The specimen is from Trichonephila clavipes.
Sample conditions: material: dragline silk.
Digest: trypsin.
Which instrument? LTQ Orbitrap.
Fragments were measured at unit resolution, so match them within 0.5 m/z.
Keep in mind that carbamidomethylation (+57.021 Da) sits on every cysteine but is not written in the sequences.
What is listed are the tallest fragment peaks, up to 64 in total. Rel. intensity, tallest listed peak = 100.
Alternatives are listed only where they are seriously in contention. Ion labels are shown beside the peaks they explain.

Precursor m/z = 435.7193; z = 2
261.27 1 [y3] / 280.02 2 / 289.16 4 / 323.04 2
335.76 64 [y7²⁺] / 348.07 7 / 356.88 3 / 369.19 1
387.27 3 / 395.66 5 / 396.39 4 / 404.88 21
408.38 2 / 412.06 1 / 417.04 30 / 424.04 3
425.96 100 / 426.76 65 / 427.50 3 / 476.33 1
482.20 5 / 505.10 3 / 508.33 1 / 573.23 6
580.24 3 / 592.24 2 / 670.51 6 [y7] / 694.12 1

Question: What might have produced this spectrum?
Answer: EAPPQSGGK - 99%

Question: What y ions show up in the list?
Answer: y3 and y7.

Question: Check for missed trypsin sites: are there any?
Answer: No, none.

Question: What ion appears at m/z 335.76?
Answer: m/z 335.76, ion y7²⁺, the last 7 residues (PPQSGGK), charge 2+.